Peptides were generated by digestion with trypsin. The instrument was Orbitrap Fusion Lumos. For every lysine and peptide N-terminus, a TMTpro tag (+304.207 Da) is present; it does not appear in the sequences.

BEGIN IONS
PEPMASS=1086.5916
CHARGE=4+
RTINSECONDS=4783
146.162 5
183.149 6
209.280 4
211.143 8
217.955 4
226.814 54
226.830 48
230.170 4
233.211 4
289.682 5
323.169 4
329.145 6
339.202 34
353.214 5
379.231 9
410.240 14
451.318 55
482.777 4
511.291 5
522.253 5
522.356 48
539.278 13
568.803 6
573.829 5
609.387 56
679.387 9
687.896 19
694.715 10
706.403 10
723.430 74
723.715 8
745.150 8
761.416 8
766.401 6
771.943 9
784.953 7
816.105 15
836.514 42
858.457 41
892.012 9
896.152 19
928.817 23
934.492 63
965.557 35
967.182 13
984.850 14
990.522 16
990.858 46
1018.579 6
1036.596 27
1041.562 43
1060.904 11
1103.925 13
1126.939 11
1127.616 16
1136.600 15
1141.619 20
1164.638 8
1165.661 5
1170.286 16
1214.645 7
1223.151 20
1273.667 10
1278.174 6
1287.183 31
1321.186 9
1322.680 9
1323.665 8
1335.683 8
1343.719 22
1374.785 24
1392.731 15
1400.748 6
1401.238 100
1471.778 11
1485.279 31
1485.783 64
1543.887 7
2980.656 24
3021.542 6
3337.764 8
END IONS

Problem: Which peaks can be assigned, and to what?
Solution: 183.15 [int PL-CO]; 211.14 [int PL]; 329.15 [int QAE]; 339.20 [int PLQ]; 353.21 [y4-H2O++]; 379.23 [int PAPL]; 410.24 [int APLQ]; 451.32 [y1]; 482.78 [b5++]; 511.29 [b6++]; 522.36 [y2]; 539.28 [int PLQAE]; 568.80 [b7++]; 573.83 [y8-H2O++]; 609.39 [y3]; 679.39 [y10-NH3++]; 687.90 [y10++]; 694.72 [b13+++]; 706.40 [y4-NH3]; 723.43 [y4]; 723.72 [b14+++]; 761.42 [b15+++]; 771.94 [y12++]; 784.95 [b8++]; 836.51 [y5]; 858.46 [b17+++]; 896.15 [b18+++]; 934.49 [b19+++]; 965.56 [y6]; 990.52 [b21+++]; 990.86 [b21+++ iso1]; 1018.58 [y7-H2O]; 1036.60 [y7]; 1041.56 [b13++]; 1126.94 [b25+++]; 1136.60 [b7]; 1141.62 [b15++]; 1170.29 [y27+++]; 1214.65 [b16-NH3++]; 1223.15 [b16++]; 1278.17 [b17-H2O++]; 1287.18 [b17++]; 1343.72 [b18++]; 1374.79 [y10]; 1392.73 [b19-NH3++]; 1401.24 [b19++]; 1485.28 [b21++]; 1485.78 [b21++ iso1]

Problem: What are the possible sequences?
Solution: {"RNFIEGDKVNQGDSLYQIDPAPLQAELNSAK": "secure, 99%"}

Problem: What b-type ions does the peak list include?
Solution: b5, b6, b7, b8, b13, b14, b15, b16, b17, b18, b19, b21 and b25.

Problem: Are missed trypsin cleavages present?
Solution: Number missed: 2, directly after R1 and K8.

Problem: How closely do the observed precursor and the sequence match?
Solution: The deviation from the calculated m/z of 1086.5918 is -0.1 ppm.